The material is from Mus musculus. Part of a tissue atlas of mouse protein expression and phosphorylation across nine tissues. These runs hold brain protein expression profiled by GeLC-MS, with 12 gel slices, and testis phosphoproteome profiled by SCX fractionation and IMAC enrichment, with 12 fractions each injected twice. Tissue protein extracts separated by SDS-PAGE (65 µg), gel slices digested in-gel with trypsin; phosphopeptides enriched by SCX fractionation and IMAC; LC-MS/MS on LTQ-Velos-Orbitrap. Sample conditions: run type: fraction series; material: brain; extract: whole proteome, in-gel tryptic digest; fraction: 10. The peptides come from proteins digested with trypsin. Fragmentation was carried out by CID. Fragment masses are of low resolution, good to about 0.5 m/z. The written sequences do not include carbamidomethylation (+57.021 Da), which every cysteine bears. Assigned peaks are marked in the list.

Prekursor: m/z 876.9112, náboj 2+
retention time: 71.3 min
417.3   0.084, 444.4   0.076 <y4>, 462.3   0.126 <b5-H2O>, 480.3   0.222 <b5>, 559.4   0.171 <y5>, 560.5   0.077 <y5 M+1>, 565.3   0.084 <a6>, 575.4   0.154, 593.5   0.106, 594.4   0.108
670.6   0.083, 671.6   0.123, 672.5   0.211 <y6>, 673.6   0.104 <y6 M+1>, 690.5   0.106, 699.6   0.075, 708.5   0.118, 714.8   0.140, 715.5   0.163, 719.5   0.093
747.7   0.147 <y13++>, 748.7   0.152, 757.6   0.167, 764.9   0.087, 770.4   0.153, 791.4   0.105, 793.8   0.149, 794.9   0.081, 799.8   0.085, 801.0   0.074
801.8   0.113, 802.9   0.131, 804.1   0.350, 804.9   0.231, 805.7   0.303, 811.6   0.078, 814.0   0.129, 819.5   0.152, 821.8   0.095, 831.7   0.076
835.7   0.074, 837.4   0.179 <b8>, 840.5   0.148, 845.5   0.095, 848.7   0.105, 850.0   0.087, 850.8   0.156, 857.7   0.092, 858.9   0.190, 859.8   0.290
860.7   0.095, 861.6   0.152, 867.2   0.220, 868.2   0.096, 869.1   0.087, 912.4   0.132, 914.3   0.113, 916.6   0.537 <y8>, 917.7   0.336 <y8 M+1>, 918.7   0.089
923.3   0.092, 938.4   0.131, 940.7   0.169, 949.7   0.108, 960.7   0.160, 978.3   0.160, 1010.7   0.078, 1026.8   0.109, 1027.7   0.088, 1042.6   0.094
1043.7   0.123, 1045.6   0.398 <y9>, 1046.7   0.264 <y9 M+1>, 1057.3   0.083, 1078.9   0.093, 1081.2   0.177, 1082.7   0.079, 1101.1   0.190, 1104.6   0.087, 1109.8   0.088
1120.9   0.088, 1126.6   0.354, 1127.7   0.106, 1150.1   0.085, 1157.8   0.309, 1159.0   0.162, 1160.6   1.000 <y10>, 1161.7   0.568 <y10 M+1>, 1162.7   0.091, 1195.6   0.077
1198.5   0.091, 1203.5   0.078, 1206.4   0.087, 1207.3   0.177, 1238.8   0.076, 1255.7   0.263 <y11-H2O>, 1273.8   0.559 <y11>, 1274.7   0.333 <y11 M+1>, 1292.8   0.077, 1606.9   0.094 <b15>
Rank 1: DGSGYIDEN(+0.98)ELDALLK (prob. 0.95)
Mods: deamidation on N9; Calculated monoisotopic mass: 1751.8101 Da; Precursor error: -1.3 ppm; Explained intensity: 36%; Cleavages seen: 9 of 15; Source protein: Calretinin (Calb2, Q08331); Observed mass: 1751.808 Da